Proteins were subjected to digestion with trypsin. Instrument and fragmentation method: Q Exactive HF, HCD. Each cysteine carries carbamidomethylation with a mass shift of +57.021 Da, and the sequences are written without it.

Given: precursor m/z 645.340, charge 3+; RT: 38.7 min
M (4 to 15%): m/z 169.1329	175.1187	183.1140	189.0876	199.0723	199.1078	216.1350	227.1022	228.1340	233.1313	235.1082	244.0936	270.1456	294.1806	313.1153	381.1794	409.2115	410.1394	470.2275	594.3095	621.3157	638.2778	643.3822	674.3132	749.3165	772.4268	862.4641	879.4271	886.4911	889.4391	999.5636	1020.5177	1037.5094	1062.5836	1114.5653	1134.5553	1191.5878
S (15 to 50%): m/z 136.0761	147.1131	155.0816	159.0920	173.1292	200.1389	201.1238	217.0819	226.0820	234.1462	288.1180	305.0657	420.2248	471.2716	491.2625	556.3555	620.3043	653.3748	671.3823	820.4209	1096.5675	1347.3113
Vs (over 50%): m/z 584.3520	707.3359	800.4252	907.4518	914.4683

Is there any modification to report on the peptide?
None to report.

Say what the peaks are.
147.1131,y1 +K
234.1462,y2 +S
420.2248,y3 +W
491.2625,y4 +A
620.3043,y5 +E
707.3359,y6 +S
820.4209,y7 +L
907.4518,y8 +S
471.2716,b5
584.3520,b6 +L
671.3823,b7 +S
800.4252,b8 +E
914.4683,b9 +N
216.1350,y2-18
653.3748,b7-18
1096.5675,b11-18
556.3555,a6
772.4268,a8
173.1292,int LS-28
183.1140,int LS-18
189.0876,int SE-28
199.0723,int SE-18
200.1389,int NL-28
201.1238,int LS
217.0819,int SE
226.0820,int EN-18
228.1340,int NL
244.0936,int EN
288.1180,int SEA
159.0920,immonium W

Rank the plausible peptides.
RVSAGLSENLSLSEAWSK (confidence 99%)